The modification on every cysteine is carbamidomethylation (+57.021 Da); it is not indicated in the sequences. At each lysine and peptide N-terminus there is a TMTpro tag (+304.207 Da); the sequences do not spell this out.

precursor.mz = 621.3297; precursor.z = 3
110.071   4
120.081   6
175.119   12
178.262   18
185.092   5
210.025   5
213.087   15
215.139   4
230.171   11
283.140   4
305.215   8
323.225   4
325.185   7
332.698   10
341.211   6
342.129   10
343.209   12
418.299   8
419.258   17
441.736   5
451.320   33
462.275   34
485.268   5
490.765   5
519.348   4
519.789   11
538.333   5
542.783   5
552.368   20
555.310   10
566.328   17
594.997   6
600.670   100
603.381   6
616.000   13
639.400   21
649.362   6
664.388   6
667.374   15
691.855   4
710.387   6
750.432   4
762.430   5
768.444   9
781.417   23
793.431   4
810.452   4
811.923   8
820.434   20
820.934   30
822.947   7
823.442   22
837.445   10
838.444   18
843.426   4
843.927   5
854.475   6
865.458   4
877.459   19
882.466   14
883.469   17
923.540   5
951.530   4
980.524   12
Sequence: NFTNTPDESTK
Match confidence: 99%
PTMs: only the fixed ones
Molecular formula: C68[13C]14H130N16[15N]4O28
Calculated monoisotopic mass: 1860.9715 Da
Mass error: -2.2 ppm
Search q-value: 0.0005
Protein: Protein IMPACT (Impact, O55091)
Species: Mus musculus
Measured neutral mass: 1860.967 Da
Peak labels:
110.071   4 (n/a)
120.081   6 (imm. F)
175.119   12 (n/a)
178.262   18 (n/a)
185.092   5 (n/a)
210.025   5 (n/a)
213.087   15 (n/a)
215.139   4 (n/a)
230.171   11 (n/a)
283.140   4 (n/a)
305.215   8 (intact tag)
323.225   4 (n/a)
325.185   7 (n/a)
332.698   10 (n/a)
341.211   6 (n/a)
342.129   10 (int(PDE))
343.209   12 (n/a)
418.299   8 (n/a)
419.258   17 (b(1))
441.736   5 (n/a)
451.320   33 (y(1))
462.275   34 (n/a)
485.268   5 (n/a)
490.765   5 (y(6)++)
519.348   4 (n/a)
519.789   11 (n/a)
538.333   5 (a(2))
542.783   5 (n/a)
552.368   20 (y(2))
555.310   10 (n/a)
566.328   17 (b(2))
594.997   6 (n/a)
600.670   100 (n/a)
603.381   6 (n/a)
616.000   13 (n/a)
639.400   21 (y(3))
649.362   6 (b(3)-H2O)
664.388   6 (n/a)
667.374   15 (b(3))
691.855   4 (n/a)
710.387   6 (n/a)
750.432   4 (y(4)-H2O)
762.430   5 (n/a)
768.444   9 (y(4))
781.417   23 (b(4))
793.431   4 (n/a)
810.452   4 (n/a)
811.923   8 (n/a)
820.434   20 (n/a)
820.934   30 (n/a)
822.947   7 (n/a)
823.442   22 (n/a)
837.445   10 (n/a)
838.444   18 (n/a)
843.426   4 (n/a)
843.927   5 (n/a)
854.475   6 (a(5))
865.458   4 (y(5)-H2O)
877.459   19 (n/a)
882.466   14 (b(5))
883.469   17 (y(5))
923.540   5 (n/a)
951.530   4 (n/a)
980.524   12 (y(6))

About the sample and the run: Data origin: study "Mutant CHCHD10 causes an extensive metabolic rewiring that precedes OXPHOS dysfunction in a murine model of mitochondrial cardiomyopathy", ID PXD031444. Source organism: Mus musculus. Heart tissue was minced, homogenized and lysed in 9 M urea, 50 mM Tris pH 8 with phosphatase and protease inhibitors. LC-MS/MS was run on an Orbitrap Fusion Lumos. Sample details: material: heart. Enzymatic digestion was performed using trypsin. MS instrument: Orbitrap Fusion Lumos | fragmentation: HCD.